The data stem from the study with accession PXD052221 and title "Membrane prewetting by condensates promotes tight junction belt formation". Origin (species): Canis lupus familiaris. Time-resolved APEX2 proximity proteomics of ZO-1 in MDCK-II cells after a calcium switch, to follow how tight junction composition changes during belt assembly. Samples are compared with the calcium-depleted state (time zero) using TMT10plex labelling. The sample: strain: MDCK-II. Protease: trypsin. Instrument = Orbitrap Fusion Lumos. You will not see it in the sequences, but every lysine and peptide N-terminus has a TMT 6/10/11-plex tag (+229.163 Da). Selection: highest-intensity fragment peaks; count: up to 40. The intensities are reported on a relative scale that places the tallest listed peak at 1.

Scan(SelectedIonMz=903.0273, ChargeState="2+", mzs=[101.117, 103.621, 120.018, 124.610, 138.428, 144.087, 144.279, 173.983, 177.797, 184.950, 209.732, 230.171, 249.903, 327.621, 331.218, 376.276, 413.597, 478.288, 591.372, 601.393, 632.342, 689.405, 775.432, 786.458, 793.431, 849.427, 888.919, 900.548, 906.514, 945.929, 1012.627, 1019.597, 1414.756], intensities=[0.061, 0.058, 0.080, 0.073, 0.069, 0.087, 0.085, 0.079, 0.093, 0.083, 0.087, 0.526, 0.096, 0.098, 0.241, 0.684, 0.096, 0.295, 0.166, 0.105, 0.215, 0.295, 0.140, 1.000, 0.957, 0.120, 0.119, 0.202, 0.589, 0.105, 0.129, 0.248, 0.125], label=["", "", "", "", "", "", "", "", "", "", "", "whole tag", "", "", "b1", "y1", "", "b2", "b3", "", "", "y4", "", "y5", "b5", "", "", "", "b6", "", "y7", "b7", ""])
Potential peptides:
#1 TFISDLLPPTDK (confidence 99%)
Formula: C78[13C]8H139N15[15N]2O24
Calculated monoisotopic mass: 1804.0388 Da
Mass error: +0.7 ppm
Explained intensity: 69%
Backbone bonds with an ion: 8 of 11
Precursor neutral mass: 1804.040 Da
Order not fixed by the main ion series: S4-D5, P9-D11